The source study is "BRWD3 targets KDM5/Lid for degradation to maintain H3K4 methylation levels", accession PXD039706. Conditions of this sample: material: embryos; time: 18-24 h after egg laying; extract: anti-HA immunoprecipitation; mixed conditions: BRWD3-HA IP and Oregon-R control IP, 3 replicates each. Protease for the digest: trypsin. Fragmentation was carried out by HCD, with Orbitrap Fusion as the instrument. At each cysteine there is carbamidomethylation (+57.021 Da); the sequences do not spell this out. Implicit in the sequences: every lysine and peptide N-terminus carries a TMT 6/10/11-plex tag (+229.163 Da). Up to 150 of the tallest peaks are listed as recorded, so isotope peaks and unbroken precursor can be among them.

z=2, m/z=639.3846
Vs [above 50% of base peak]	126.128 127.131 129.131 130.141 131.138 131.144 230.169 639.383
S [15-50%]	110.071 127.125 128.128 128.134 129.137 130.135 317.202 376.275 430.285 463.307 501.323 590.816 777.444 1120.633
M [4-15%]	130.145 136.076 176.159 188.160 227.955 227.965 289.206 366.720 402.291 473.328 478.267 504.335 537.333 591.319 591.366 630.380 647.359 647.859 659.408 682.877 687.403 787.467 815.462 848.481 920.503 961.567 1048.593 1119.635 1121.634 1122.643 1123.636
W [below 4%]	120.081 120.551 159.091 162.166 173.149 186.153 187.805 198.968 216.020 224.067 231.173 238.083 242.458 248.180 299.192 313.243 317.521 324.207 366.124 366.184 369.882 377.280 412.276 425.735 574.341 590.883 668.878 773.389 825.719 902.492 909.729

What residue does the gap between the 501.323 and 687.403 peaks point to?
The observed gap, 186.080, agrees with the residue mass of tryptophan (W), 186.079.

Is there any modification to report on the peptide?
Modifications to report: none.

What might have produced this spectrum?
SLAWQSK, confident

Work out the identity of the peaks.
126.128 = tag reporter, 127.125 = tag reporter, 127.131 = tag reporter, 128.128 = tag reporter, 128.134 = tag reporter, 129.131 = tag reporter, 129.137 = tag reporter, 130.135 = tag reporter, 130.141 = tag reporter, 130.145 = tag reporter, 131.138 = tag reporter, 131.144 = tag reporter, 159.091 = W immonium, 230.169 = whole tag, 231.173 = whole tag M+1, 289.206 = a1, 317.202 = b1, 376.275 = y1, 377.280 = y1 M+1, 402.291 = a2, 412.276 = b2-H2O, 430.285 = b2, 463.307 = y2, 473.328 = a3, 501.323 = b3, 574.341 = y3-NH3, 591.366 = y3, 630.380 = precursor-H2O++, 639.383 = precursor++, 659.408 = a4, 687.403 = b4, 777.444 = y4, 787.467 = a5, 815.462 = b5, 848.481 = y5, 902.492 = b6, 961.567 = y6

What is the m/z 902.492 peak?
At m/z 902.492: b6, corresponding to the first 6 residues (SLAWQS), charge 1+.

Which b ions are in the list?
b1, b2, b3, b4, b5 and b6.

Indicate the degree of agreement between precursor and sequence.
A theoretical m/z of 639.3845 puts the error at +0.1 ppm.

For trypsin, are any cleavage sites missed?
It has none.